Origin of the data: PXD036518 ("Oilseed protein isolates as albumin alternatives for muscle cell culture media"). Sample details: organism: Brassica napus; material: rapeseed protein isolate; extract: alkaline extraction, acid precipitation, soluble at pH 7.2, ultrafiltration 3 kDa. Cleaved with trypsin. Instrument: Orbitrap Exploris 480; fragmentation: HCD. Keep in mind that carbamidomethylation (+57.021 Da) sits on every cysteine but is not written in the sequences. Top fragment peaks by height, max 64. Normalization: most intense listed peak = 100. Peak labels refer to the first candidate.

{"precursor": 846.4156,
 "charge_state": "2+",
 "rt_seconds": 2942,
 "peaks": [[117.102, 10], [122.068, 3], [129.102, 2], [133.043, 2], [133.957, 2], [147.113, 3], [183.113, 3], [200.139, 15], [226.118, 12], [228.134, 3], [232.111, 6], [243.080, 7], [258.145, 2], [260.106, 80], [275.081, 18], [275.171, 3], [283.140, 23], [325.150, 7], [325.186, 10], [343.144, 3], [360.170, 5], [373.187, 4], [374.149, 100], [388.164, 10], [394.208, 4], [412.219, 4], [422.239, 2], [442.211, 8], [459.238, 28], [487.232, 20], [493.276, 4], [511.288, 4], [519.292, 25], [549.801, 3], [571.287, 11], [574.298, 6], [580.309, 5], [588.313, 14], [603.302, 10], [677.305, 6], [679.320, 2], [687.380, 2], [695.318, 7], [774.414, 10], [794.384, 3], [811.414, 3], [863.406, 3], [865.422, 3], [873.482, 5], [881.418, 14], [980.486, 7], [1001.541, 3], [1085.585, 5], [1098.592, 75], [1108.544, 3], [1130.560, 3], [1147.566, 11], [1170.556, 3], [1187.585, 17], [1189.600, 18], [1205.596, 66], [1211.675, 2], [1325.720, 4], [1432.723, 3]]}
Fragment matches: -
Best hit: no reliable match